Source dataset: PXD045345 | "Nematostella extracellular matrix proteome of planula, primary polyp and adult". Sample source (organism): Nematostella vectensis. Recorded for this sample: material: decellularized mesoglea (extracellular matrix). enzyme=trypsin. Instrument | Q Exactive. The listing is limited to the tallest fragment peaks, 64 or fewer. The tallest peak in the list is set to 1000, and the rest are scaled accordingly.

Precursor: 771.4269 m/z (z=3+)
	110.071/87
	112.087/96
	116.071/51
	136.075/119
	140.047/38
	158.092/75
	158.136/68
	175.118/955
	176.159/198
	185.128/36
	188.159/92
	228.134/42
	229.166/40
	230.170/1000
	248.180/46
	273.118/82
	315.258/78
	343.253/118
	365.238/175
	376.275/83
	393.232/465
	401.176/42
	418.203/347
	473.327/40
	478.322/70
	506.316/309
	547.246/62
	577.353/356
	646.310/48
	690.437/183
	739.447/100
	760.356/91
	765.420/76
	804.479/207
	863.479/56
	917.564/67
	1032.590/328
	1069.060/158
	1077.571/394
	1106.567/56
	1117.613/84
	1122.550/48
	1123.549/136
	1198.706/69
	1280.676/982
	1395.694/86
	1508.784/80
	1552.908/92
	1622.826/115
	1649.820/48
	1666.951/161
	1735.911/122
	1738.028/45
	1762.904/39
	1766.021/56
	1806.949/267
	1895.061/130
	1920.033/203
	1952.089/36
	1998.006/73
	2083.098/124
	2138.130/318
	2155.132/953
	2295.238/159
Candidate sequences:
1. [TMT6plex]-YIALNLDYK[TMT6plex]NVEGADR	confident, 99%
Modified residues: a TMT 6/10/11-plex tag on the N-terminus and a TMT 6/10/11-plex tag on K9; Chemical formula: C98[13C]8H168N24[15N]2O31; Theoretical neutral mass: 2311.2578 Da; Bonds covered: 14 of 15; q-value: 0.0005; Protein: ADF-H domain-containing protein (NEMVEDRAFT_v1g236923, A7S4X7); Protein positions: 65-80; Precursor neutral mass: 2311.259 Da
Peak annotations: 230.170 = cleaved tag, 1280.676 = y9, 175.118 = y1, 393.232 = b1, 577.353 = b3, 418.203 = y4, 1032.590 = b7, 2138.130 = b15, 506.316 = b2, 1806.949 = y14, 804.479 = b5, 1920.033 = y15, 690.437 = b4, 365.238 = a1, 1666.951 = b10, 1895.061 = b12, 1735.911 = y13, 136.075 = immonium Y, 1622.826 = y12, 112.087 = immonium R-NH3, 1552.908 = b9, 760.356 = y7, 1395.694 = y10, 1117.613 = y8, 273.118 = y2-NH3, 1508.784 = y11, 765.420 = prec-H2O 3+, 158.092 = y1-NH3, 478.322 = a2, 917.564 = b6, 547.246 = y5, 1766.021 = b11, 646.310 = y6, 1738.028 = a11, 228.134 = internal LN, 401.176 = y4-NH3, 1952.089 = b13, 185.128 = internal IA